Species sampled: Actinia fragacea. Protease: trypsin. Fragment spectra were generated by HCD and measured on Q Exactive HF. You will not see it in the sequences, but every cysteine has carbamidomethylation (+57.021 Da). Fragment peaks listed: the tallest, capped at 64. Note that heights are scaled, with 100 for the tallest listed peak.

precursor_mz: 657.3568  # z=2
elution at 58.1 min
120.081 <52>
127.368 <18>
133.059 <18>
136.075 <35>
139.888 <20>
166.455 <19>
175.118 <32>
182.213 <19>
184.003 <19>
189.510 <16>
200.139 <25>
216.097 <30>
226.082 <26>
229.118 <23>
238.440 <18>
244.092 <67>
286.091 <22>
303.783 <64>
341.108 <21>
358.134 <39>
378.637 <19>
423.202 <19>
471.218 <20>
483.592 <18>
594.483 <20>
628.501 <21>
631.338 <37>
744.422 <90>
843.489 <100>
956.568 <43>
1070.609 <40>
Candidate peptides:
1. NENLVLDELVR 99%
Elemental formula: C56H96N16O20; Calculated mass: 1312.6987 Da; Precursor mass error: +0.3 ppm; Share of listed intensity explained: 56%; Stretches of unproven order: N1-E2, D7-V10
Fragment annotation: 175.12 y(1) | 216.10 a(2) | 226.08 b(2)-H2O | 229.12 internal LD | 244.09 b(2) | 341.11 b(3)-NH3 | 358.13 b(3) | 471.22 b(4) | 631.34 y(5) | 744.42 y(6) | 843.49 y(7) | 956.57 y(8) | 1070.61 y(9)